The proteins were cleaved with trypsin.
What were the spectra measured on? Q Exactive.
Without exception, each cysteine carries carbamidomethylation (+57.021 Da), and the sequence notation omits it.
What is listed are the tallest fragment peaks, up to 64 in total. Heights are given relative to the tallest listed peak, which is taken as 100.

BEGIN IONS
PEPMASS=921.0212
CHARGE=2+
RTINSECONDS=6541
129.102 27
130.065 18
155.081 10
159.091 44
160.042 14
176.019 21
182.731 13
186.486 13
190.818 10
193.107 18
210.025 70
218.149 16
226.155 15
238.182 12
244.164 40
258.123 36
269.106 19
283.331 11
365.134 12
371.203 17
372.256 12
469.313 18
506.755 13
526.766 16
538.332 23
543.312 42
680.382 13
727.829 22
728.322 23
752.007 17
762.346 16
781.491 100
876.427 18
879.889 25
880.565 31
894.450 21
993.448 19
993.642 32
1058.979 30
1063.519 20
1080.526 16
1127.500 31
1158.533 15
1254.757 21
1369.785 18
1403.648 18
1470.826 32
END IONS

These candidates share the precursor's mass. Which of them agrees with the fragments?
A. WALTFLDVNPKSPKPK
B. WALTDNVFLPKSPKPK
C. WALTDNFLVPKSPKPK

WALTDNFLVPKSPKPK, option C.

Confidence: 0.99
Assigned peaks: 129.10 y1-H2O, 159.09 immonium W, 226.16 y2-H2O, 244.16 y2, 258.12 b2, 371.20 b3, 372.26 y3, 469.31 y4, 538.33 y5-H2O, 781.49 y7, 880.57 y8, 993.64 y9, 1254.76 y11, 1369.79 y12, 1470.83 y13